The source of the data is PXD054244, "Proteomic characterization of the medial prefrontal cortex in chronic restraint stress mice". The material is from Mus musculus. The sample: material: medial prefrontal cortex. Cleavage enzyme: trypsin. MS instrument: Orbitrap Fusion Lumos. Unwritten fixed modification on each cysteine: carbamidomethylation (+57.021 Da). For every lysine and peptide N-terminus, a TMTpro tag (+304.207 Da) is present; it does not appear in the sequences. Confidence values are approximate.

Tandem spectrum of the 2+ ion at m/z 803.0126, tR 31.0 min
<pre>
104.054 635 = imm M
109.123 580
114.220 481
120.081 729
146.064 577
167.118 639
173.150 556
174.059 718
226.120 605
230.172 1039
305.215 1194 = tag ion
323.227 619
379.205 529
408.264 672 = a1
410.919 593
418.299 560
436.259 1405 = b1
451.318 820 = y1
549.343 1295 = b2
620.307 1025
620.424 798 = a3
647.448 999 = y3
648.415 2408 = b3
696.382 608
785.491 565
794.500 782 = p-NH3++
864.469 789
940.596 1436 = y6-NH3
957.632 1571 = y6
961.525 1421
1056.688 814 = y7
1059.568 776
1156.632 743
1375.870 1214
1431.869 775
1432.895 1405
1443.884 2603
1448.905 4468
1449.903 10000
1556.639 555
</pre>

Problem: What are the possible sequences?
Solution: MLVPGRPVK
P(correct): 98%
Lower-ranked matches: none close

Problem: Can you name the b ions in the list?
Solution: b1, b2 and b3.